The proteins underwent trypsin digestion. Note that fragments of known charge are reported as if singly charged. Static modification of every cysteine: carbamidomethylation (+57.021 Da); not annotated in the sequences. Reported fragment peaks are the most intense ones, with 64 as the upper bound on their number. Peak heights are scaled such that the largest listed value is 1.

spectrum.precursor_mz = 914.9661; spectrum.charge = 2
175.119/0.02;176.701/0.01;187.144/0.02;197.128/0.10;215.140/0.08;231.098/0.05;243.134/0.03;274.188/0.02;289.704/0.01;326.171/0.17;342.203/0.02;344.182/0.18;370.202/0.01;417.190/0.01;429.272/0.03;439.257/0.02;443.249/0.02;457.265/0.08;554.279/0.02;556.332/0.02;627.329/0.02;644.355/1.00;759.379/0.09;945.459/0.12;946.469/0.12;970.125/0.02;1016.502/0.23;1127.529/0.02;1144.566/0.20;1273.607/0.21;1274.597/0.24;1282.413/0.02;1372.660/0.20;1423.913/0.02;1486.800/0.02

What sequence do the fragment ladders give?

The precursor at m/z 914.9661 with charge 2+ has a neutral mass of 1827.918 Da.

The y ions, taken from the C-terminus, build up from water plus a proton (19.018):
y1 175.119: +156.101 = R
y2 274.188: +99.069 = V
y ion 644.355: +370.167 = an open gap
y ion 759.379: +115.024 = D
y ion 945.459: +186.080 = W
y ion 1016.502: +71.043 = A
y ion 1144.566: +128.064 = Q
y ion 1273.607: +129.041 = E
y ion 1372.660: +99.053 = V
How far from the last y ion to MH+? 456.26 = an open gap

b series, read from the N-terminus, starting from a proton (1.007):
b2 215.140: +214.133 = a gap, perhaps L/I + T
b3 344.182: +129.042 = E
b4 457.265: +113.083 = L/I
b5 556.332: +99.067 = V

Reading, N- to C-terminus: <gap 214.133>ELVEQAWD<gap 370.167>VR (unresolved stretches are given as masses). Leu and Ile weigh the same, so both are written L.

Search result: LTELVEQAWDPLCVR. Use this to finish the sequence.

The gap of 214.133 is LT, calculated 214.132.
The gap of 370.167 is PLC[+57.0215], calculated 370.167.
Whole peptide: calculated 1827.919 Da, measured 1827.918.

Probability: 99%
Interpreted peaks:
y5	644.355
y8	1016.502
y10	1273.607
y9	1144.566
y11	1372.660
b3	344.182
b3-H2O	326.171
y7 isotope	946.469
y7	945.459
b2-H2O	197.128
y6	759.379
b2	215.140
b4	457.265
int. TE	231.098
int. EL	243.134
a4	429.272
y9-NH3	1127.529
y1	175.119
int. TELV	443.249
a2	187.144
b5	556.332
y5-NH3	627.329
int. ELV	342.203
y2	274.188
b4-H2O	439.257
y3-NH3	417.190